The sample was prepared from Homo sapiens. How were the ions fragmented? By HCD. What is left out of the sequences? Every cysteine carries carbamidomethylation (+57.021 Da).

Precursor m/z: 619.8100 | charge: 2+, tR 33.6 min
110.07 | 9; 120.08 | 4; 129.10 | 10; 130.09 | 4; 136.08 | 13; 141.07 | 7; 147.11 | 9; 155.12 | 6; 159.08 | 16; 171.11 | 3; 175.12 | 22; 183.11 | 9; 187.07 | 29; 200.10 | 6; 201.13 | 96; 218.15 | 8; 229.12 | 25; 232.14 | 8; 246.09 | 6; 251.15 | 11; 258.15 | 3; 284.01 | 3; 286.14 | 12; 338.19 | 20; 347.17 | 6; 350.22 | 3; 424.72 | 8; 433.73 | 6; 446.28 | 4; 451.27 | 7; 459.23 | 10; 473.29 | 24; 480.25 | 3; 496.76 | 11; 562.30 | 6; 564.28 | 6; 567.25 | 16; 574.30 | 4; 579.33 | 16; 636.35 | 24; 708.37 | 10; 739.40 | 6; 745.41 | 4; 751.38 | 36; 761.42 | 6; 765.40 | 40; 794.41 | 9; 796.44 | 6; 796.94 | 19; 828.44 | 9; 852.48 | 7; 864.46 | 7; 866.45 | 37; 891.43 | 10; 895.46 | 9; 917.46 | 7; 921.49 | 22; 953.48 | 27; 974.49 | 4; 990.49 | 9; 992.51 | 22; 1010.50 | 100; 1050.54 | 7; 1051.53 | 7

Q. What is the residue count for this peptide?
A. 11 residues in total.

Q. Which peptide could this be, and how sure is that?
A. N(+0.98)LGSTGEQIYR (prob. 0.99)

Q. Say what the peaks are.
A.
175.12  y1
338.19  y2
451.27  y3
579.33  y4
708.37  y5
765.40  y6
866.45  y7
433.73  y7 2+
953.48  y8
1010.50  y9
562.30  y10 2+
229.12  b2
286.14  b3
424.72  y7-H2O 2+
201.13  a2
258.15  a3
141.07  internal-TG-H2O
159.08  internal-TG
171.11  internal-LG
187.07  internal-GE
136.08  imm(Y)

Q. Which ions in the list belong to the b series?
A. b2 and b3.

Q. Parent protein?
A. Protein phosphatase 1E (PPM1E, Q8WY54), residues 631 to 641.

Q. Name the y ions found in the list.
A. y1, y2, y3, y4, y5, y6, y7, y8, y9 and y10.